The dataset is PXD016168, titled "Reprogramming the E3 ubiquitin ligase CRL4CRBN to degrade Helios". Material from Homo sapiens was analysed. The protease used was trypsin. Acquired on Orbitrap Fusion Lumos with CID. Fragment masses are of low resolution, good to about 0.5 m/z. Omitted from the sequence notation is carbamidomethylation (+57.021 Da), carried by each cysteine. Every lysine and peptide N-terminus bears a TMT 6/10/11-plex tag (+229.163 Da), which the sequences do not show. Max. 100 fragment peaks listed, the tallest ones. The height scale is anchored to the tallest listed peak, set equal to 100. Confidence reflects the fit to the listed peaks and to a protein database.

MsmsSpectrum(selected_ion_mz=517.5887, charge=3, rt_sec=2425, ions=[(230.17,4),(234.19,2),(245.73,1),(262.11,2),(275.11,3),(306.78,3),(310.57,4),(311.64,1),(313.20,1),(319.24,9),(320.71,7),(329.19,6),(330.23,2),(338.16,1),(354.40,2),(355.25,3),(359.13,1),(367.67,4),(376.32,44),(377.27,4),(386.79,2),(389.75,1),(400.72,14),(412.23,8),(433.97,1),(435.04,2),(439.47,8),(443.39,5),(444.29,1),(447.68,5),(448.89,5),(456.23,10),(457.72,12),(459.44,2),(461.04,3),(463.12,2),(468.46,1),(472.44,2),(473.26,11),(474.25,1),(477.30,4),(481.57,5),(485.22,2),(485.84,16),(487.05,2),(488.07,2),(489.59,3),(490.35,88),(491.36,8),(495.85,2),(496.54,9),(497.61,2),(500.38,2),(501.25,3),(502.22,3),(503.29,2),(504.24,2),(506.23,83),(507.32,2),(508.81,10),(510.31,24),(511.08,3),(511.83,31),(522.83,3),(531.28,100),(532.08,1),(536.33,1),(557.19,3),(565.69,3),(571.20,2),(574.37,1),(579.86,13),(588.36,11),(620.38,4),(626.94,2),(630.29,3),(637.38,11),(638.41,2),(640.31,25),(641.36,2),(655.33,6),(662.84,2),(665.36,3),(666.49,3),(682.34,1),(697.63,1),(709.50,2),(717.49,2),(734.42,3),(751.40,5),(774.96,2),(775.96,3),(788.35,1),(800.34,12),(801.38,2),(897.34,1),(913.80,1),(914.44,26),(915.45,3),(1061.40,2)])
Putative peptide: CSYCNFNK (99%)
Calculated mass: 1549.7423 Da
Intensity explained: 57%
Protein: Radical S-adenosyl methionine domain-containing protein 1, mitochondrial (RSAD1, Q9HA92)
Protein positions: 53-60
Neutral mass: 1549.744 Da
Order not fixed by the main ion series: C1-S2
What each peak is:
| m/z | ion |
|---|---|
| 319.24 | y3(2+) |
| 376.32 | y1 |
| 377.27 | y1 M+1 |
| 400.72 | b4(2+) |
| 456.23 | y5(2+) |
| 457.72 | b5(2+) |
| 473.26 | y2-17 |
| 474.25 | y2-17 M+1 |
| 477.30 | b2 |
| 490.35 | y2 |
| 491.36 | y2 M+1 |
| 511.83 | prec-18(3+) |
| 531.28 | b6(2+) |
| 588.36 | b7(2+) |
| 620.38 | y3-17 |
| 637.38 | y3 |
| 638.41 | y3 M+1 |
| 640.31 | b3 |
| 641.36 | b3 M+1 |
| 751.40 | y4 |
| 800.34 | b4 |
| 801.38 | b4 M+1 |
| 914.44 | b5 |
| 915.45 | b5 M+1 |
| 1061.40 | b6 |